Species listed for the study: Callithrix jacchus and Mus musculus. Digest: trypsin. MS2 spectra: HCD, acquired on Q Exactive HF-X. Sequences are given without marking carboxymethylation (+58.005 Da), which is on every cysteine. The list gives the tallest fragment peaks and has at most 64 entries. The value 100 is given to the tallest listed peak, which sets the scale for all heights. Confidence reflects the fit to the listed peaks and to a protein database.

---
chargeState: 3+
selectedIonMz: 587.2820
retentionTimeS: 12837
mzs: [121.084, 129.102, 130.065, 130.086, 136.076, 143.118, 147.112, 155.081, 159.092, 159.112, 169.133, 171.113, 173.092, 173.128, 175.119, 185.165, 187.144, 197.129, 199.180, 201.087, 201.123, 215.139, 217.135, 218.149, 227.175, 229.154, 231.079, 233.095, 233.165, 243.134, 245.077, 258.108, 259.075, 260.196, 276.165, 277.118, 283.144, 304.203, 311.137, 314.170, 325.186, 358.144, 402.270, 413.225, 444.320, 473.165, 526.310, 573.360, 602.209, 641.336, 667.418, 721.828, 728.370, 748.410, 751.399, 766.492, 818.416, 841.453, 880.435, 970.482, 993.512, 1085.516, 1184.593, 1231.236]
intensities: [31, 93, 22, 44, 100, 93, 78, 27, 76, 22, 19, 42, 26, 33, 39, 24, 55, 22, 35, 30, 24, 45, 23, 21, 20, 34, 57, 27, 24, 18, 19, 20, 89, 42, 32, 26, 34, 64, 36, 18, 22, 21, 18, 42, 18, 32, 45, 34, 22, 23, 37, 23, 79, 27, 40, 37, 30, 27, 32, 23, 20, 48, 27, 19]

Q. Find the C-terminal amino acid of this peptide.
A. Arginine (R).

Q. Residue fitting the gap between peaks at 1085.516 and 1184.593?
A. Delta = 99.077; match: valine (V) (residue mass 99.068).

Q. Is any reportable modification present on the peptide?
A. No, there is none to report.

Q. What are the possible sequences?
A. GLFPCVDELSDIHTR (very high)

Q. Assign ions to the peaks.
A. a2 143.118, b2 171.113, y1 175.119, y2 276.165, int(PCV) 358.144, y3 413.225, y4 526.310, int(PCVDE) 602.209, y5 641.336, y12²⁺ 721.828, y6 728.370, y7 841.453, y9 1085.516, y10 1184.593

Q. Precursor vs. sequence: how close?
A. Calculated m/z: 587.2822; error: -0.3 ppm.